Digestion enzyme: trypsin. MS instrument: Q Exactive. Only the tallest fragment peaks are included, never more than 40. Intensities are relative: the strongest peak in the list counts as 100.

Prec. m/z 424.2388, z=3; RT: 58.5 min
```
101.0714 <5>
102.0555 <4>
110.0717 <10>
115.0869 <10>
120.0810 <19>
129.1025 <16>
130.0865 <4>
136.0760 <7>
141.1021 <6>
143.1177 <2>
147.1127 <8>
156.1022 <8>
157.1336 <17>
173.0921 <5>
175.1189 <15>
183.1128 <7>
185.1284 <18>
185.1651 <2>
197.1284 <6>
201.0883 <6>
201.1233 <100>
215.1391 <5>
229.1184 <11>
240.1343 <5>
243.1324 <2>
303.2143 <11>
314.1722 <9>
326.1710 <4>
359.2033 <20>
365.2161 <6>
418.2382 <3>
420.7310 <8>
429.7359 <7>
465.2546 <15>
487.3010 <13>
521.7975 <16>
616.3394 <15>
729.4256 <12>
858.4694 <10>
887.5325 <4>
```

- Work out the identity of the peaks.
  175.1189,y1 +R
359.2033,y3 +PS
487.3010,y4 +K
616.3394,y5 +E
729.4256,y6 +L
365.2161,y6++
858.4694,y7 +E
429.7359,y7++
465.2546,y8++ +A
521.7975,y9++ +L
229.1184,b2 +DI
420.7310,y7-H2O++
201.1233,a2
418.2382,precursor-H2O+++
157.1336,internal LA-CO
173.0921,internal AE-CO
185.1284,internal LA
201.0883,internal AE
215.1391,internal EL-CO
243.1324,internal EL
314.1722,internal LAE
102.0555,immonium E

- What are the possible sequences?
  DILAELEKPSR - 99%

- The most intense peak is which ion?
  The peak at m/z 201.1233 is the ion a2, which here means the first 2 residues (DI), charge 1+, minus CO.

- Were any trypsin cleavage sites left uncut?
  The peptide contains none.